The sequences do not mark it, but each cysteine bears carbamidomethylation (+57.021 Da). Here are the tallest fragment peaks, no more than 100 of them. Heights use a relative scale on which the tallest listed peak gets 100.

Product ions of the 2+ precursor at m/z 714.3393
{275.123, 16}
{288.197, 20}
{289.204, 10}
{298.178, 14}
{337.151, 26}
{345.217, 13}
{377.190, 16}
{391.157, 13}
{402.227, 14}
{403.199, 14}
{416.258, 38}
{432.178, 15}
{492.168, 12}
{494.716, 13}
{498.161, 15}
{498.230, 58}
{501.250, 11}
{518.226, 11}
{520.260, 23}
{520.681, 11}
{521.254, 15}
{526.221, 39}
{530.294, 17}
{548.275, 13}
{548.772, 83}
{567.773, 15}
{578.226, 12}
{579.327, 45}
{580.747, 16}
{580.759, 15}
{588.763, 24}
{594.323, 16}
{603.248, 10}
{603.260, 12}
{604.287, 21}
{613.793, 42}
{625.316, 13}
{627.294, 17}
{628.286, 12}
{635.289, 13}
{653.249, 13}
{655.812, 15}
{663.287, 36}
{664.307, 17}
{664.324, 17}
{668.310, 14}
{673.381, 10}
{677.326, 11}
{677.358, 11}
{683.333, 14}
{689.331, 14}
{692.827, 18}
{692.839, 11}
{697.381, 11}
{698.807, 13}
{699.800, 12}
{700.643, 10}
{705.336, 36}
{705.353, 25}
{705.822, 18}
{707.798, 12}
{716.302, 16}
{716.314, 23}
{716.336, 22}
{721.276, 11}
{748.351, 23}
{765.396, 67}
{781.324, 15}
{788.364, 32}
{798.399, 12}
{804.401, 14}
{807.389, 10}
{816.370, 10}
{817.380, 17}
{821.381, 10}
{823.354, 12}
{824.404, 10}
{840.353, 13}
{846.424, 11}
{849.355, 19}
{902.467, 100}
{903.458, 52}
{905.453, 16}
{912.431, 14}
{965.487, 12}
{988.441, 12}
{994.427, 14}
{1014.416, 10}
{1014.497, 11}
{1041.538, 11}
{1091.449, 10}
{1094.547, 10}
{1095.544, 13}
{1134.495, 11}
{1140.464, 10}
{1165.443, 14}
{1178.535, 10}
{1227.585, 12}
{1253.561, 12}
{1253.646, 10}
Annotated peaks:
288.197 → y_2
416.258 → y_3
498.230 → a_5
518.226 → int GHHW
520.260 → y_7^2
526.221 → b_5
548.772 → y_8^2
579.327 → y_4
604.287 → y_9-18^2
627.294 → b_10^2
635.289 → a_6
663.287 → b_6
705.336 → precursor-18^2
705.822 → precursor-17^2
765.396 → y_5
849.355 → b_7
902.467 → y_6
1140.464 → b_9
1253.561 → b_10
Putative IDs:
* TTEGHHWYQLR (confidence 99%)
Modifications: none | Chemical formula: C64H90N20O18 | Explained intensity: 36% | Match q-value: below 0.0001 | Observed mass: 1426.664 Da | Specificity: one end was not made by the enzyme

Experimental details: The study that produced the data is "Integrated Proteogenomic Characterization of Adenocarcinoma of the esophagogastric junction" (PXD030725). The sample originates from Homo sapiens. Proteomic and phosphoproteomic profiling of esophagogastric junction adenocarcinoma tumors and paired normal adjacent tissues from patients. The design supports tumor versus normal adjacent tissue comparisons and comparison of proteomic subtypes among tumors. Sample details: material: esophagogastric junction tissue. The protein sample was treated with trypsin for digestion. The instrument used was autoflex.